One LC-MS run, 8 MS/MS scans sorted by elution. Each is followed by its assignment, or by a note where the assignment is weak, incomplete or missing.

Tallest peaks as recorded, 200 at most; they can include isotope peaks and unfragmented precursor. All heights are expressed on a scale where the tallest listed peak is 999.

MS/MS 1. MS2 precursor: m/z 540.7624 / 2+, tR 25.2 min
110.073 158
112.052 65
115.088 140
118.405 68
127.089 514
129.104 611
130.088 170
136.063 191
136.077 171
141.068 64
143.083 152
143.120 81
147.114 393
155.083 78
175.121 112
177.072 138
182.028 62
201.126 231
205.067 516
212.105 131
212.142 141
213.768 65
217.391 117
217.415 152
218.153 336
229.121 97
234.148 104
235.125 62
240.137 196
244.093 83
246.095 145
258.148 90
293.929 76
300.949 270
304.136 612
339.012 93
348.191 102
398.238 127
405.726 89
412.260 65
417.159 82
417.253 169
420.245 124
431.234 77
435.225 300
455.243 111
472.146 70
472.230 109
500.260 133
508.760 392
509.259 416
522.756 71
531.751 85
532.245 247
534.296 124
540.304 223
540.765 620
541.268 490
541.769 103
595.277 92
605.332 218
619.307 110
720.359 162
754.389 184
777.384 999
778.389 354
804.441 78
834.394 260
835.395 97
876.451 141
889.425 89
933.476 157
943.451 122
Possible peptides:
#1 M[+15.9949]GVGDAVSNSK	near certain
What each peak is: [(147.11, "y1"), (234.15, "y2"), (348.19, "y3"), (435.23, "y4"), (534.30, "y5"), (605.33, "y6"), (720.36, "y7"), (777.38, "y8"), (876.45, "y9"), (933.48, "y10"), (205.07, "b2"), (304.14, "b3"), (129.10, "y1-18"), (130.09, "y1-17"), (141.07, "b2-64"), (240.14, "b3-64"), (177.07, "a2"), (508.76, "precursor-64^2+"), (531.75, "precursor-18^2+"), (532.25, "precursor-17^2+"), (244.09, "int. GDA"), (258.15, "int. AVS"), (509.26, "precursor-64^2+ iso1"), (778.39, "y8 iso1")]

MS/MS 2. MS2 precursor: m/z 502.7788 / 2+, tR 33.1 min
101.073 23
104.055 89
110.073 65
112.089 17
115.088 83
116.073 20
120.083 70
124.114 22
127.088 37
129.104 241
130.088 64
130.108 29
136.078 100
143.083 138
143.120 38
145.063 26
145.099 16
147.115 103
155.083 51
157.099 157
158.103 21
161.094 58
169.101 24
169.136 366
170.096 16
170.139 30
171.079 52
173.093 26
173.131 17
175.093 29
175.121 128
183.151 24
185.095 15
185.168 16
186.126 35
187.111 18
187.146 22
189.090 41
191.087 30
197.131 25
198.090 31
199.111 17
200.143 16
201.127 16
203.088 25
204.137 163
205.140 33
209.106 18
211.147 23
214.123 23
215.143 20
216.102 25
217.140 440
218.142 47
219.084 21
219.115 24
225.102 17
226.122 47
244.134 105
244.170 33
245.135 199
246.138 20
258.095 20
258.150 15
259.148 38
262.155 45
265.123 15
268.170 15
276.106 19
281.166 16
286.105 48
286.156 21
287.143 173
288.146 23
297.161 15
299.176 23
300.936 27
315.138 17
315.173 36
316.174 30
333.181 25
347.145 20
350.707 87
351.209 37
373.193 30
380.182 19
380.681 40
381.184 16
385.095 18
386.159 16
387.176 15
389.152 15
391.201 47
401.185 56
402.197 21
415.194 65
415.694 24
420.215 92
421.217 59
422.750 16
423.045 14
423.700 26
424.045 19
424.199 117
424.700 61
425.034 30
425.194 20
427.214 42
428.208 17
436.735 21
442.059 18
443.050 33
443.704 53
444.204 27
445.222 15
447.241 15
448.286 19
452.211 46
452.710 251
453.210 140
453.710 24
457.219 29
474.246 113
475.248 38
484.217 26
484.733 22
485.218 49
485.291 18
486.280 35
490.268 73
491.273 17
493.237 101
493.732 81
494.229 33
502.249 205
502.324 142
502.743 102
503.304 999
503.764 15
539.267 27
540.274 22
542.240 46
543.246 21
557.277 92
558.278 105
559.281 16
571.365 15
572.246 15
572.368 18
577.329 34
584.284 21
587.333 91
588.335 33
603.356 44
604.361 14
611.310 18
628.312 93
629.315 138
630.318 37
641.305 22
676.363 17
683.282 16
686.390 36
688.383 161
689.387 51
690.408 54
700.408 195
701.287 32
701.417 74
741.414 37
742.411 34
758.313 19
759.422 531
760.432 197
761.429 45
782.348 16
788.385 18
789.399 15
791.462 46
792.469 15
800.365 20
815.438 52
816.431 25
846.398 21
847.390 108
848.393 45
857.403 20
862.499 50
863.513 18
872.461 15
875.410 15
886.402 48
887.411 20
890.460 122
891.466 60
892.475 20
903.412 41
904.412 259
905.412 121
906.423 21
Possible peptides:
#1 IMATINNAR picked at isotope +1	near certain
What each peak is: [(175.12, "y1"), (474.25, "y4"), (587.33, "y5"), (688.38, "y6"), (759.42, "y7"), (890.46, "y8"), (245.14, "b2"), (457.22, "y4-17"), (741.41, "y7-18"), (217.14, "a2"), (104.06, "M immonium"), (112.09, "R-17 immonium"), (218.14, "a2 iso1"), (246.14, "b2 iso1"), (475.25, "y4 iso1"), (588.34, "y5 iso1"), (689.39, "y6 iso1"), (742.41, "y7-18 iso1"), (760.43, "y7 iso1"), (761.43, "y7 iso2"), (891.47, "y8 iso1"), (892.48, "y8 iso2")]

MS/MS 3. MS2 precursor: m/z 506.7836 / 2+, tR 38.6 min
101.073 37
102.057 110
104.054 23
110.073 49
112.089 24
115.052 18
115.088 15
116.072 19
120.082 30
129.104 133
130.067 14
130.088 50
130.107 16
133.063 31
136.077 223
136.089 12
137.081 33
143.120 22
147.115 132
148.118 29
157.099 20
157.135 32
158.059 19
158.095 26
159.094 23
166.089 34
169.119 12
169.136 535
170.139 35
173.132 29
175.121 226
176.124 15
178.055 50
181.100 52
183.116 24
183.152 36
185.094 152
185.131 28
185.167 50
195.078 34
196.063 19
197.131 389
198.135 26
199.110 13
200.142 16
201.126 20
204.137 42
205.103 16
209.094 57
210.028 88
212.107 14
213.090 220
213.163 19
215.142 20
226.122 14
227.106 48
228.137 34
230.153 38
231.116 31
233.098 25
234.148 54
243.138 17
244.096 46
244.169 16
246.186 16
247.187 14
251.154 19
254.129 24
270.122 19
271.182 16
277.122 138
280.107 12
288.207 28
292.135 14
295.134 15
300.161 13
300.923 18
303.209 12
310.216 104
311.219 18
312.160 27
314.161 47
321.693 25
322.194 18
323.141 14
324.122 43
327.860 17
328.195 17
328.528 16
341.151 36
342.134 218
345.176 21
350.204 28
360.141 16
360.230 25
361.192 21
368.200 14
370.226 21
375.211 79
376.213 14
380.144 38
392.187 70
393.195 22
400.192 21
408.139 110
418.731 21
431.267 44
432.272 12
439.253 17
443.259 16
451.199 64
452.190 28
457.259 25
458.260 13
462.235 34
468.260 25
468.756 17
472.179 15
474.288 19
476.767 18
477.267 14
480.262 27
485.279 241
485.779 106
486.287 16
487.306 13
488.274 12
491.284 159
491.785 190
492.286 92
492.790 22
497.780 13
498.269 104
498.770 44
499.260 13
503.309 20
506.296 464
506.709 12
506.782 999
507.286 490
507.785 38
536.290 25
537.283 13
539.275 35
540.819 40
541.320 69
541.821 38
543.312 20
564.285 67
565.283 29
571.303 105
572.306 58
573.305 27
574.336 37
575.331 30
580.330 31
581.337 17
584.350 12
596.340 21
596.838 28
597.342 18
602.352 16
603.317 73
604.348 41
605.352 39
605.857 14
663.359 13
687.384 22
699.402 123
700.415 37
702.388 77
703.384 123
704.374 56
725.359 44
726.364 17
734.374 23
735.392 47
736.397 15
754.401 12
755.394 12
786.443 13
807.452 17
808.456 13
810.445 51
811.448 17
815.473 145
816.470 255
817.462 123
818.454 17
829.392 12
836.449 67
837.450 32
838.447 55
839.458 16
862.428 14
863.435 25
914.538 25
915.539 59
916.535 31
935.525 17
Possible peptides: none found

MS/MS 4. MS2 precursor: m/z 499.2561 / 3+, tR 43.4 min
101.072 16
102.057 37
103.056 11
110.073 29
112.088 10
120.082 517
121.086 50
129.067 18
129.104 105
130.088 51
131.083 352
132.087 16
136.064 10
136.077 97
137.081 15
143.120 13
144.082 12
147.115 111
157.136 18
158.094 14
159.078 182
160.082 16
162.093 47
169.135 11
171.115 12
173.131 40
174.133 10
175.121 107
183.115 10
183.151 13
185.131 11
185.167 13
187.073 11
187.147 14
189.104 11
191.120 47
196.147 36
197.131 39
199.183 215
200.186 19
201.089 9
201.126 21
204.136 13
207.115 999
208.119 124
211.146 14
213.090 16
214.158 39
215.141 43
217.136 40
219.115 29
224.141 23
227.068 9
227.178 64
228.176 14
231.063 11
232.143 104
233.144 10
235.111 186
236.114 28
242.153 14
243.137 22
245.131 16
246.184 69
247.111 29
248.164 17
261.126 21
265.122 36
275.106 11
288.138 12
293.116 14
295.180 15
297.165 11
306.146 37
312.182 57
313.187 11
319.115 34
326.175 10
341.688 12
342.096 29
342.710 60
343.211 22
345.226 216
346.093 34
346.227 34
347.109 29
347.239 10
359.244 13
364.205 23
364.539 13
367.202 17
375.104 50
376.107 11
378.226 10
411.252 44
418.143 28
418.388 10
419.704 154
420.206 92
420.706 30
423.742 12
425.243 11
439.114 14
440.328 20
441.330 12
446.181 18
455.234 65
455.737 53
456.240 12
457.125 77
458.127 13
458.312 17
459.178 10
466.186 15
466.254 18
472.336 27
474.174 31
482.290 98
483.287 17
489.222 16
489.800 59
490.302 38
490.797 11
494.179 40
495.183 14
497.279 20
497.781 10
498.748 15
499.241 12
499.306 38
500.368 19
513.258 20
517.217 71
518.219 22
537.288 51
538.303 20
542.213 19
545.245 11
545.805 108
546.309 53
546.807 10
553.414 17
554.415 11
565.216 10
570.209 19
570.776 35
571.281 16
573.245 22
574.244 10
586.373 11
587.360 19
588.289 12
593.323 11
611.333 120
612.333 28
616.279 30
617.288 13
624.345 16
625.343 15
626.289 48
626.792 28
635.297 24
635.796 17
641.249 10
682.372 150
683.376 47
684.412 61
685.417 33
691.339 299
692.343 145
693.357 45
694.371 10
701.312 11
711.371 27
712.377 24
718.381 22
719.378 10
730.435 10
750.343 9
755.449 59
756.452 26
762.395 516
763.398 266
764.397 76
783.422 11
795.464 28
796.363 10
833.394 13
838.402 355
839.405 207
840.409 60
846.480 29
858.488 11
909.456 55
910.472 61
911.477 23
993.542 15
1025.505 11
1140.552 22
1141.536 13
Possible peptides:
#1 LLEN[+0.9840]DDLAEAVHR	very likely
What each peak is: [(175.12, "y1"), (312.18, "y2"), (411.25, "y3"), (482.29, "y4"), (611.33, "y5"), (682.37, "y6"), (341.69, "y6^2+"), (795.46, "y7"), (1025.51, "y9"), (513.26, "y9^2+"), (1140.55, "y10"), (570.78, "y10^2+"), (635.30, "y11^2+"), (227.18, "b2"), (701.31, "b6"), (158.09, "y1-17"), (593.32, "y5-18"), (297.17, "y5-18^2+"), (626.29, "y11-18^2+"), (199.18, "a2"), (102.06, "E immonium"), (110.07, "H immonium"), (112.09, "R-17 immonium"), (200.19, "a2 iso1"), (313.19, "y2 iso1"), (571.28, "y10^2+ iso1"), (612.33, "y5 iso1"), (626.79, "y11-18^2+ iso1"), (635.80, "y11^2+ iso1"), (683.38, "y6 iso1")]

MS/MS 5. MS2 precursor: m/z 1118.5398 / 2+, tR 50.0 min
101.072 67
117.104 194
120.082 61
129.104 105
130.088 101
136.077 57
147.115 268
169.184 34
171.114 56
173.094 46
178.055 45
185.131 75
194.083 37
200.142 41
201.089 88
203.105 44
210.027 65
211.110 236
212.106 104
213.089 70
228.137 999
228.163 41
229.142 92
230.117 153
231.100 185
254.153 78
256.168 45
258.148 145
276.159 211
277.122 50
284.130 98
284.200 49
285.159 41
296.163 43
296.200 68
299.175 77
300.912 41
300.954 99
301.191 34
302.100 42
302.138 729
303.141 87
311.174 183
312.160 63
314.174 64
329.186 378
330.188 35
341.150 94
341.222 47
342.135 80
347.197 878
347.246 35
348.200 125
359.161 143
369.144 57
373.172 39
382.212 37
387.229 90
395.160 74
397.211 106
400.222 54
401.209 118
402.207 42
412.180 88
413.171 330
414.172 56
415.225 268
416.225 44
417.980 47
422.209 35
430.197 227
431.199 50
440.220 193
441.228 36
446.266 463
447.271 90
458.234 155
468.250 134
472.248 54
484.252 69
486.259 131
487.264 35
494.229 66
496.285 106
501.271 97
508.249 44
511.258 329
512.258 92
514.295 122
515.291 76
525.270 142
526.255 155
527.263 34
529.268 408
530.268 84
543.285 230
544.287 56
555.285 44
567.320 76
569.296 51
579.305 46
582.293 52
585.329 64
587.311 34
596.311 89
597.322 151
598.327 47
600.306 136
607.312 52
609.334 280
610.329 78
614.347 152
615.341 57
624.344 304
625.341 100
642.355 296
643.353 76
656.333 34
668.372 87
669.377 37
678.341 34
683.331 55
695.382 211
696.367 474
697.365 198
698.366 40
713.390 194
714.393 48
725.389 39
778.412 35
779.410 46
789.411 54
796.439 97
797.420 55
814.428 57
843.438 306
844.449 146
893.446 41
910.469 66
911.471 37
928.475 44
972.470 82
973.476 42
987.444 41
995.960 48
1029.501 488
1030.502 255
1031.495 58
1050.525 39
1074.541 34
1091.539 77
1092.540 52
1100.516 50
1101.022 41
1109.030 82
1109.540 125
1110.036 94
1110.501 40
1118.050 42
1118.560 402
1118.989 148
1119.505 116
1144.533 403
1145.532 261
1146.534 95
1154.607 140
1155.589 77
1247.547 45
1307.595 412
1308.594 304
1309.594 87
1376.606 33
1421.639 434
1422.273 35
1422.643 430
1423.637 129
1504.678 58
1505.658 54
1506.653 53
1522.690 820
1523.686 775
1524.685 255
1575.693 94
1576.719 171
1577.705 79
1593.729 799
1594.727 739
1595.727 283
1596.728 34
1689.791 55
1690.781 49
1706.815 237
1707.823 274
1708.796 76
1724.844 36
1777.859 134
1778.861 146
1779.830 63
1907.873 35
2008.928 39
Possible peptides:
#1 VQTEALATNYDGEFSYVAEK picked at isotope +1	near certain
What each peak is: [(147.12, "y1"), (276.16, "y2"), (347.20, "y3"), (446.27, "y4"), (609.33, "y5"), (696.37, "y6"), (843.44, "y7"), (1029.50, "y9"), (1144.53, "y10"), (1307.60, "y11"), (1421.64, "y12"), (1522.69, "y13"), (1593.73, "y14"), (1706.82, "y15"), (1777.86, "y16"), (228.14, "b2"), (329.19, "b3"), (458.23, "b4"), (529.27, "b5"), (642.36, "b6"), (713.39, "b7"), (129.10, "y1-18"), (130.09, "y1-17"), (258.15, "y2-18"), (1504.68, "y13-18"), (1505.66, "y13-17"), (1689.79, "y15-17"), (995.96, "y18-17^2+"), (211.11, "b2-17"), (311.17, "b3-18"), (312.16, "b3-17"), (440.22, "b4-18"), (511.26, "b5-18"), (624.34, "b6-18"), (695.38, "b7-18"), (797.42, "b8-17"), (910.47, "b9-18"), (200.14, "a2"), (301.19, "a3"), (501.27, "a5"), (1109.03, "precursor-18^2+"), (171.11, "int. VA"), (173.09, "int. AT"), (185.13, "int. AL"), (201.09, "int. EA"), (203.11, "int. TE-28"), (212.11, "int. QT-18"), (213.09, "int. TE-18"), (230.12, "int. QT"), (231.10, "int. TE"), (256.17, "int. ALA"), (277.12, "int. EF"), (284.13, "int. TEA-18"), (296.16, "int. EAL-18"), (302.10, "int. DGE"), (302.14, "int. TEA"), (314.17, "int. EAL"), (341.15, "int. QTE-18"), (359.16, "int. QTE"), (400.22, "int. LATN"), (415.23, "int. TEAL"), (430.20, "int. QTEA"), (101.07, "Q immonium"), (120.08, "F immonium"), (136.08, "Y immonium"), (229.14, "b2 iso1"), (303.14, "int. TEA iso1"), (330.19, "b3 iso1"), (348.20, "y3 iso1"), (416.23, "int. TEAL iso1"), (431.20, "int. QTEA iso1"), (441.23, "b4-18 iso1"), (447.27, "y4 iso1"), (512.26, "b5-18 iso1"), (530.27, "b5 iso1"), (643.35, "b6 iso1"), (697.37, "y6 iso1"), (698.37, "y6 iso2"), (714.39, "b7 iso1"), (844.45, "y7 iso1"), (911.47, "b9-18 iso1"), (1030.50, "y9 iso1"), (1109.54, "precursor-18^2+ iso1"), (1110.04, "precursor-18^2+ iso2"), (1145.53, "y10 iso1"), (1146.53, "y10 iso2"), (1308.59, "y11 iso1"), (1309.59, "y11 iso2"), (1422.64, "y12 iso1"), (1423.64, "y12 iso2"), (1506.65, "y13-17 iso1"), (1523.69, "y13 iso1"), (1524.69, "y13 iso2"), (1594.73, "y14 iso1"), (1595.73, "y14 iso2"), (1596.73, "y14 iso3"), (1690.78, "y15-17 iso1"), (1707.82, "y15 iso1"), (1778.86, "y16 iso1")]

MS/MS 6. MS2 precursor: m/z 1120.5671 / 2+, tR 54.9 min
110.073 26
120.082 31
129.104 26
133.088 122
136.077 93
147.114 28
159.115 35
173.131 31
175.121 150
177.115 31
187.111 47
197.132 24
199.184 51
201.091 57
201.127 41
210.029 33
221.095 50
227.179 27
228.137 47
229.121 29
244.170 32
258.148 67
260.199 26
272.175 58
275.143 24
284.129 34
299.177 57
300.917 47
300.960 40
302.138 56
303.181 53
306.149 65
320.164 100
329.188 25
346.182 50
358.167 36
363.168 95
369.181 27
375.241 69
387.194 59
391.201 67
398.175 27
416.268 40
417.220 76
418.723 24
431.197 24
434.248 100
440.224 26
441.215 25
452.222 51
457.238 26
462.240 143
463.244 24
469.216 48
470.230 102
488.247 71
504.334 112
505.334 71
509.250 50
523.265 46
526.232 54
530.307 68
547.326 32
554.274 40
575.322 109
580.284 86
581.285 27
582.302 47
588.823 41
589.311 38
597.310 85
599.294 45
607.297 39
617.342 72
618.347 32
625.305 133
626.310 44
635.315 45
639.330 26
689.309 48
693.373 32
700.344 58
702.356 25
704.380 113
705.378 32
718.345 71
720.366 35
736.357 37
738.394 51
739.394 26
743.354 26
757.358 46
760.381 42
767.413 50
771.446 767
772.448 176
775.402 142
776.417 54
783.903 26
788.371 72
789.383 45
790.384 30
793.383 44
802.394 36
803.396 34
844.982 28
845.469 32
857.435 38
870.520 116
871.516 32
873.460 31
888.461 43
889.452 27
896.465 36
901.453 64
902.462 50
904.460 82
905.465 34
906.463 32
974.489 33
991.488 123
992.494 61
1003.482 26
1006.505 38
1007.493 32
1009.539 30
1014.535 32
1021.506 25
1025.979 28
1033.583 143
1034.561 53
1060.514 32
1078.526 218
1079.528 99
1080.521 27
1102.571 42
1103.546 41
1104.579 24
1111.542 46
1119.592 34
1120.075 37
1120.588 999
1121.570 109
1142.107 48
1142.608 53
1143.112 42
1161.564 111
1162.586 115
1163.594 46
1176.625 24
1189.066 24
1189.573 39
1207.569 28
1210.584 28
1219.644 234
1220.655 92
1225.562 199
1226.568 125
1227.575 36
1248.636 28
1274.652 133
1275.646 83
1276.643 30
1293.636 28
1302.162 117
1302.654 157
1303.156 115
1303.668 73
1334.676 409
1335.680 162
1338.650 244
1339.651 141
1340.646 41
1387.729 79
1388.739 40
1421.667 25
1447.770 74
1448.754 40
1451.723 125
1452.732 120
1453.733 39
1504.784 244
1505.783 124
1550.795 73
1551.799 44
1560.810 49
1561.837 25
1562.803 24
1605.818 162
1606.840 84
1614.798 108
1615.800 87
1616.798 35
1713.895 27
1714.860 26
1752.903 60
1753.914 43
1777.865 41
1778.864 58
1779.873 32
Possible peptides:
#1 YGVAAYYIIM[+15.9949]SSEASSNLQR picked at isotope +1	very likely
What each peak is: [(175.12, "y1"), (303.18, "y2"), (416.27, "y3"), (530.31, "y4"), (617.34, "y5"), (704.38, "y6"), (904.46, "y8"), (991.49, "y9"), (1078.53, "y10"), (1225.56, "y11"), (1338.65, "y12"), (1451.72, "y13"), (1614.80, "y14"), (1777.87, "y15"), (221.10, "b2"), (320.16, "b3"), (391.20, "b4"), (462.24, "b5"), (625.31, "b6"), (788.37, "b7"), (901.45, "b8"), (1014.54, "b9"), (1060.51, "y10-18"), (1161.56, "y11-64"), (1274.65, "y12-64"), (1387.73, "y13-64"), (1550.80, "y14-64"), (607.30, "b6-18"), (434.25, "a5"), (597.31, "a6"), (873.46, "a8"), (1111.54, "precursor-17^2+"), (228.14, "int. GVA"), (299.18, "int. GVAA"), (306.15, "int. AAY"), (398.18, "int. AYY"), (440.22, "int. YYI"), (469.22, "int. AAYY"), (136.08, "Y immonium"), (463.24, "b5 iso1"), (618.35, "y5 iso1"), (626.31, "b6 iso1"), (705.38, "y6 iso1"), (902.46, "b8 iso1"), (905.47, "y8 iso1"), (906.46, "y8 iso2"), (992.49, "y9 iso1"), (1079.53, "y10 iso1"), (1226.57, "y11 iso1"), (1227.58, "y11 iso2"), (1275.65, "y12-64 iso1"), (1276.64, "y12-64 iso2"), (1339.65, "y12 iso1"), (1340.65, "y12 iso2"), (1388.74, "y13-64 iso1"), (1452.73, "y13 iso1"), (1453.73, "y13 iso2"), (1551.80, "y14-64 iso1"), (1615.80, "y14 iso1"), (1616.80, "y14 iso2"), (1778.86, "y15 iso1"), (1779.87, "y15 iso2")]

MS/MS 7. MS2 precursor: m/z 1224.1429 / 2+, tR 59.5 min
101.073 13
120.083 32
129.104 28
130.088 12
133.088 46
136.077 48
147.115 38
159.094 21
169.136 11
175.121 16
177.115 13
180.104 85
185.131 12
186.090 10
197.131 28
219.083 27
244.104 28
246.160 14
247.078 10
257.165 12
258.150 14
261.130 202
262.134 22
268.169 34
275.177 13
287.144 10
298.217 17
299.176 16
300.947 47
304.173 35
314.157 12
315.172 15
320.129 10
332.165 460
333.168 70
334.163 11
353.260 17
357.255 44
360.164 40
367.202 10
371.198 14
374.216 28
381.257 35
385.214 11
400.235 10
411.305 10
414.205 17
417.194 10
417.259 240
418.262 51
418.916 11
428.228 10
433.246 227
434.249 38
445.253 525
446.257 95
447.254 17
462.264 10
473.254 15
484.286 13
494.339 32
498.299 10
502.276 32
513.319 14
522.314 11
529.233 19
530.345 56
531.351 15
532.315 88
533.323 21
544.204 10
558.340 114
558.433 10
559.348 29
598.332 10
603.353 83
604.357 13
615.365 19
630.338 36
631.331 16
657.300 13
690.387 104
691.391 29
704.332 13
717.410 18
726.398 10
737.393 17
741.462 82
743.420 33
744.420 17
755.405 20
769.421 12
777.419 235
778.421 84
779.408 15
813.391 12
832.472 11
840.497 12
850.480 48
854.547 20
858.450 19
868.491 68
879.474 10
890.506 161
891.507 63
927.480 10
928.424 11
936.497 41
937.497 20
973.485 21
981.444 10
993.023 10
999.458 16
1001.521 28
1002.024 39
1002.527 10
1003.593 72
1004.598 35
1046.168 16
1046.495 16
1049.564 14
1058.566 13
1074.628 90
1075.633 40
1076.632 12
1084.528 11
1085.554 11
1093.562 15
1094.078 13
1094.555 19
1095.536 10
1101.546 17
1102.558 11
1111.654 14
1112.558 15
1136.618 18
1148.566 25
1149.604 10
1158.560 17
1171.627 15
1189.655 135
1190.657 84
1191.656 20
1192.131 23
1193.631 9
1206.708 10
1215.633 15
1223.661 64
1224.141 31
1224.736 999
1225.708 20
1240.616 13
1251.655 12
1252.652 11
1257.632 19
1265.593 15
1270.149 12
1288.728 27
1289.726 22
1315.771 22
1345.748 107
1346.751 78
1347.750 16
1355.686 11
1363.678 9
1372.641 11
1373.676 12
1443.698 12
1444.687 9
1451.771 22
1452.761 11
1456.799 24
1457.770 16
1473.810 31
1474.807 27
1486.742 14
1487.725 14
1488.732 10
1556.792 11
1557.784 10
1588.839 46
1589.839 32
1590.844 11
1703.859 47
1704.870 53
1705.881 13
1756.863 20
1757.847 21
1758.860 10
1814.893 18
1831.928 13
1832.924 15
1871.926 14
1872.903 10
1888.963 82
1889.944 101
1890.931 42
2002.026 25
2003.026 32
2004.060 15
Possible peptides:
#1 IM[+15.9949]AIIGQDDQGVDALLSSAVTGQK picked at isotope +1	near certain
What each peak is: [(147.12, "y1"), (275.18, "y2"), (433.25, "y4"), (532.32, "y5"), (603.35, "y6"), (690.39, "y7"), (777.42, "y8"), (890.51, "y9"), (1003.59, "y10"), (1074.63, "y11"), (1189.66, "y12"), (1288.73, "y13"), (1345.75, "y14"), (1473.81, "y15"), (1588.84, "y16"), (1703.86, "y17"), (1831.93, "y18"), (1888.96, "y19"), (2002.03, "y20"), (1001.52, "y20^2+"), (261.13, "b2"), (332.17, "b3"), (445.25, "b4"), (558.34, "b5"), (615.37, "b6"), (743.42, "b7"), (858.45, "b8"), (973.49, "b9"), (1101.55, "b10"), (1158.56, "b11"), (1257.63, "b12"), (1443.70, "b14"), (1556.79, "b15"), (129.10, "y1-18"), (130.09, "y1-17"), (257.17, "y2-18"), (258.15, "y2-17"), (315.17, "y3-17"), (1814.89, "y18-17"), (1871.93, "y19-17"), (197.13, "b2-64"), (268.17, "b3-64"), (314.16, "b3-18"), (381.26, "b4-64"), (494.34, "b5-64"), (726.40, "b7-17"), (1094.56, "b11-64"), (1193.63, "b12-64"), (304.17, "a3"), (417.26, "a4"), (530.35, "a5"), (185.13, "int. AI"), (186.09, "int. GQ"), (219.08, "int. M[+15.9949]A"), (298.22, "int. AII"), (299.18, "int. IGQ"), (414.21, "int. IGQD"), (101.07, "Q immonium"), (262.13, "b2 iso1"), (333.17, "b3 iso1"), (418.26, "a4 iso1"), (434.25, "y4 iso1"), (446.26, "b4 iso1"), (531.35, "a5 iso1"), (533.32, "y5 iso1"), (559.35, "b5 iso1"), (604.36, "y6 iso1"), (691.39, "y7 iso1"), (744.42, "b7 iso1"), (778.42, "y8 iso1"), (891.51, "y9 iso1"), (1002.02, "y20^2+ iso1"), (1002.53, "y20^2+ iso2"), (1004.60, "y10 iso1"), (1075.63, "y11 iso1"), (1076.63, "y11 iso2"), (1102.56, "b10 iso1"), (1190.66, "y12 iso1"), (1191.66, "y12 iso2"), (1289.73, "y13 iso1"), (1346.75, "y14 iso1"), (1347.75, "y14 iso2"), (1474.81, "y15 iso1"), (1557.78, "b15 iso1"), (1589.84, "y16 iso1"), (1590.84, "y16 iso2"), (1704.87, "y17 iso1"), (1705.88, "y17 iso2"), (1832.92, "y18 iso1"), (2003.03, "y20 iso1")]

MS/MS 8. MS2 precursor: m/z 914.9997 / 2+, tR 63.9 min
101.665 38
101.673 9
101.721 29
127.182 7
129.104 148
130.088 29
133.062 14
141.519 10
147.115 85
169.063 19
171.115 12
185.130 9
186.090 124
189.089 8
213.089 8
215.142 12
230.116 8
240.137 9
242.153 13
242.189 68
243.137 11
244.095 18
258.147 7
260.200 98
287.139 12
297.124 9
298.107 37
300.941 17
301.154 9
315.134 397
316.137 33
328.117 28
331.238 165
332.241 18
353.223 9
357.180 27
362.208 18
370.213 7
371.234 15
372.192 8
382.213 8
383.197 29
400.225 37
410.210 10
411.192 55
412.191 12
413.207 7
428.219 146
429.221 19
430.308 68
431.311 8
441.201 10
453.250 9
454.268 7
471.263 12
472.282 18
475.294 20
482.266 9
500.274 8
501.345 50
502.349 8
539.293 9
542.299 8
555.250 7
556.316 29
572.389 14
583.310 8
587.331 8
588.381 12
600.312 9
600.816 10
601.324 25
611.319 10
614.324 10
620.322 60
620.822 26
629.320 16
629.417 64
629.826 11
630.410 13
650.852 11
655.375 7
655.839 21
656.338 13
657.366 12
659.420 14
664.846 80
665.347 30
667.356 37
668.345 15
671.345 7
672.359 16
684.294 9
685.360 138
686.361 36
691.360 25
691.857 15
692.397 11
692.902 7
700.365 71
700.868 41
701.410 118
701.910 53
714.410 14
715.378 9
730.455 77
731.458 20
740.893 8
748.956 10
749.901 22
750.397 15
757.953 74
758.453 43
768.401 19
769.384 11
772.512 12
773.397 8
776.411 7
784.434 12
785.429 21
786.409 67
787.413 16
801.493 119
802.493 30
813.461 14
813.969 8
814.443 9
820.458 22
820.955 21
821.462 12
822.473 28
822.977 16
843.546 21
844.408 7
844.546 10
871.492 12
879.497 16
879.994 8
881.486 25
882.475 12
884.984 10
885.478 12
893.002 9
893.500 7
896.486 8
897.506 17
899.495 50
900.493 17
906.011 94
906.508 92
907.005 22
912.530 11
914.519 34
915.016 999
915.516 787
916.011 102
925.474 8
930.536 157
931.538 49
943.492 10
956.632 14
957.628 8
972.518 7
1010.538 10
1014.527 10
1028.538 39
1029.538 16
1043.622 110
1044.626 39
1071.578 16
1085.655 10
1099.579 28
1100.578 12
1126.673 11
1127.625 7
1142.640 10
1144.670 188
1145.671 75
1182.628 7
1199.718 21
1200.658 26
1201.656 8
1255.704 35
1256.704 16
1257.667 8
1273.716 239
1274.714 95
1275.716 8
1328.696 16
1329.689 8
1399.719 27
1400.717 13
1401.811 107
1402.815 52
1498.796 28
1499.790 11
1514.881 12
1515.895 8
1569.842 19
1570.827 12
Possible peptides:
#1 TSPDDINEIALAIINTK picked at isotope +1	very likely
What each peak is: [(147.12, "y1"), (362.21, "y3"), (475.29, "y4"), (588.38, "y5"), (659.42, "y6"), (772.51, "y7"), (843.55, "y8"), (956.63, "y9"), (1085.66, "y10"), (1199.72, "y11"), (714.41, "y13^2+"), (820.46, "y15^2+"), (189.09, "b2"), (129.10, "y1-18"), (130.09, "y1-17"), (258.15, "a3"), (820.96, "y15^2+ iso1"), (821.46, "y15^2+ iso2"), (844.55, "y8 iso1"), (957.63, "y9 iso1")]

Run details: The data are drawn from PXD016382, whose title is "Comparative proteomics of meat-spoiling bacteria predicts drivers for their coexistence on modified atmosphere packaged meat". Recorded for this sample: material: bacterial cells; medium: meat simulation medium; time: exponential growth phase. The proteins had been digested by trypsin. Note that the data were acquired on Q Exactive HF-X with HCD fragmentation.